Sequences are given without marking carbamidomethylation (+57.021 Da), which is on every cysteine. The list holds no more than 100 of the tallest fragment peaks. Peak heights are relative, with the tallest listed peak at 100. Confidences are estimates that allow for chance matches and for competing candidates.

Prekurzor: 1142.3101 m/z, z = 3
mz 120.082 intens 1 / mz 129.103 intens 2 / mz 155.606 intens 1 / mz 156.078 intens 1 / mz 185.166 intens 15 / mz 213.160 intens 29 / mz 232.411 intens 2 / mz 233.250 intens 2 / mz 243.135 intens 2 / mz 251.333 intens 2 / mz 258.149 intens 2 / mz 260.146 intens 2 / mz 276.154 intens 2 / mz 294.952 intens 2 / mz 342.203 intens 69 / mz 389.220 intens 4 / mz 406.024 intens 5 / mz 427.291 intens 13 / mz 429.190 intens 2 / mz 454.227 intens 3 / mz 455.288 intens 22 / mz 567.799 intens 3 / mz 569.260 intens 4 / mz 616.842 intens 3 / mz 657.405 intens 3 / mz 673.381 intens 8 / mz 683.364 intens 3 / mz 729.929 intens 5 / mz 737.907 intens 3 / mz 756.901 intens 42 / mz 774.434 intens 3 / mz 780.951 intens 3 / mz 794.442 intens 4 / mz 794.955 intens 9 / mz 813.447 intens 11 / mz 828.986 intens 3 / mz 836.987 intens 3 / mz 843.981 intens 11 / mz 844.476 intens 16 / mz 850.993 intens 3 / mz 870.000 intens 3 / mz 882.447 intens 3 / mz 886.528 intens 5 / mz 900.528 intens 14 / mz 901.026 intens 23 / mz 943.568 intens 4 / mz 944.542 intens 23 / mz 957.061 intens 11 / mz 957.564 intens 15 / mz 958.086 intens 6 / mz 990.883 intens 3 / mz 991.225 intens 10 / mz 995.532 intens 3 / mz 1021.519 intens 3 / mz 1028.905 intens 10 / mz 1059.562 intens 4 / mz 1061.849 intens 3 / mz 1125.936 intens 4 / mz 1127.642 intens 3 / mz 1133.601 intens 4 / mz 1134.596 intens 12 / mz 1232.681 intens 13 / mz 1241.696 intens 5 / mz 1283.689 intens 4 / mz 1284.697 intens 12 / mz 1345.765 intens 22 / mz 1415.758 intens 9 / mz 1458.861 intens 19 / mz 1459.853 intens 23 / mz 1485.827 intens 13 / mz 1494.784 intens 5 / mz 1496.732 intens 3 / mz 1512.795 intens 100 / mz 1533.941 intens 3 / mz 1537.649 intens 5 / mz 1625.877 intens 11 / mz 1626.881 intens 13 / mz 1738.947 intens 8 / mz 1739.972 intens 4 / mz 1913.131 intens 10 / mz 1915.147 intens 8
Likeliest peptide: VLEIPYKGKDLSMIVLLPNEIDGLQKLEEK
Reliability: 0.90
Formula: C156H262N36O47S
Calculated monoisotopic mass: 3423.8939 Da
Error: +4.3 ppm
Explained intensity: 65%
Bonds covered: 14 of 29
What each peak is:
m/z 1512.795: y13+
m/z 342.203: b3+
m/z 756.901: y13++
m/z 213.160: b2+
m/z 944.542: y8+
m/z 455.288: b4+
m/z 844.476: b15++ 13C
m/z 957.564: b17++ 13C
m/z 185.166: a2+
m/z 900.528: b8+
m/z 427.291: a4+
m/z 1626.881: y14+ 13C
m/z 1232.681: b22-NH3++
m/z 1485.827: y26++
m/z 813.447: y14++
m/z 1625.877: y14+
m/z 957.061: b17++
m/z 843.981: b15++
m/z 1913.131: b17+
m/z 1415.758: y12+
m/z 1738.947: y15+
m/z 1494.784: y13-H2O+
m/z 794.442: b14++
m/z 1283.689: y11-H2O+
m/z 389.220: PYK internal
m/z 1059.562: y9+
m/z 569.260: PNEID internal
m/z 774.434: y6+
m/z 737.907: b13++
m/z 870.000: y15++
m/z 243.135: LE internal
m/z 129.103: y1-H2O+
m/z 258.149: y2-H2O+
m/z 276.154: y2+

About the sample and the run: The specimen is from Homo sapiens. Protease: trypsin. Fragmentation = HCD.